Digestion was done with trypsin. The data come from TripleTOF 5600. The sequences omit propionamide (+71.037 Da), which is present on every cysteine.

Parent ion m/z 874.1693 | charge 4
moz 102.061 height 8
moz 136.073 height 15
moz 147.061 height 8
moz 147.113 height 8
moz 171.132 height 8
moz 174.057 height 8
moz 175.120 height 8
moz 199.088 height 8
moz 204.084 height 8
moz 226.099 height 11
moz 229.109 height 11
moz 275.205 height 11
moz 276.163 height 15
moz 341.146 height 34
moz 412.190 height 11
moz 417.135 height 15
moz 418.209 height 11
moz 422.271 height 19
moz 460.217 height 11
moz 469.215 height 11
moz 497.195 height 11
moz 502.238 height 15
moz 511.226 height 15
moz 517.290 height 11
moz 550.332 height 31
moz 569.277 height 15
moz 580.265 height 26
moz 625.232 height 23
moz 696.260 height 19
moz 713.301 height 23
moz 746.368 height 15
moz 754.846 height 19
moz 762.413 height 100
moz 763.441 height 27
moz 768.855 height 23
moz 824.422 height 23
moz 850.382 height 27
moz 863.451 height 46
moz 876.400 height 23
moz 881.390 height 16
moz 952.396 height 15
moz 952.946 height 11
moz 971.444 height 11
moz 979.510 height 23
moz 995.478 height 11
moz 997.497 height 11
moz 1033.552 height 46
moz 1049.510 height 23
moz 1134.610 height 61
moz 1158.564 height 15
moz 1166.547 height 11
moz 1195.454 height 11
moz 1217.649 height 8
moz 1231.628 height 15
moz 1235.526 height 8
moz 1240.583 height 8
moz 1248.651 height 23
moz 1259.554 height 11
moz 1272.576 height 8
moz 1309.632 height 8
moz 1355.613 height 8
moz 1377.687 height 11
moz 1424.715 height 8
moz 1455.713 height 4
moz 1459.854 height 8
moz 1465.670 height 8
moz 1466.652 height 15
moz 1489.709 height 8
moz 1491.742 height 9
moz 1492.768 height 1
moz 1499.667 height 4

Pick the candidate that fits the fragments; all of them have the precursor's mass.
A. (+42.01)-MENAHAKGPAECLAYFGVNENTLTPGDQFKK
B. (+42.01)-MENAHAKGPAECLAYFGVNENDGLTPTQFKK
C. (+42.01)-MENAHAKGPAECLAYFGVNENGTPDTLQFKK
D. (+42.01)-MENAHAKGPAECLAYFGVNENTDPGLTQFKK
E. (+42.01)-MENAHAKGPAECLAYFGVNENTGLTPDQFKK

E, i.e. (+42.01)-MENAHAKGPAECLAYFGVNENTGLTPDQFKK. The counts of b and y ions that match are 19 for A, 17 for B, 18 for C, 19 for D and 22 for E.

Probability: 99%
Peaks accounted for: 147.11 (y1), 275.21 (y2), 422.27 (y3), 550.33 (y4), 762.41 (y6), 863.45 (y7), 1033.55 (y9), 517.29 (y9++), 1134.61 (y10), 1248.65 (y11), 1377.69 (y12), 1491.74 (y13), 746.37 (y13++), 824.42 (y15++), 1158.56 (y20++), 174.06 (b1), 625.23 (b5), 881.39 (b8), 1465.67 (b13), 768.86 (b14++), 850.38 (b15++), 1259.55 (b23++), 1231.63 (y11-NH3), 341.15 (internal-PDQ), 418.21 (internal-FGVN), 136.07 (imm. Y)